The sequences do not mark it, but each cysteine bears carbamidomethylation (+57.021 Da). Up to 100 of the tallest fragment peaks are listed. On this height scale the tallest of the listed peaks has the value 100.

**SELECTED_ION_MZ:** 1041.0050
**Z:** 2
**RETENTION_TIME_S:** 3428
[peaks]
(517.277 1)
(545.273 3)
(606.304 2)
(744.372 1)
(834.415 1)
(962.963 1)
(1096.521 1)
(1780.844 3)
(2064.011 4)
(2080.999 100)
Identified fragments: y6 = 606.304 | y8 +EV = 834.415 | y10 +FD = 1096.521 | y18^2+ = 962.963 | b6 = 545.273 | a6 = 517.277 | p = 2080.999
Hits:
1. VGSGPFPTELFDEVGATMAR (confidence 0.90)
PTMs: none; Molecular formula: C92H141N23O30S; Monoisotopic mass: 2079.9935 Da; Precursor error: +0.9 ppm; Share of listed intensity explained: 93%; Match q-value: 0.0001; Protein: Adenylosuccinate synthetase (purA, A5FHR3); Protein positions: 273-292; Residues whose order the peaks leave open: V1-G2, S3-F6, P7-L10, F11-D12, E13-V14, G15-R20

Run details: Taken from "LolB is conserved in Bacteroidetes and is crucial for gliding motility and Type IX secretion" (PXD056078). The sample material stems from Flavobacterium johnsoniae. Cleaved with trypsin. Recorded on timsTOF Pro.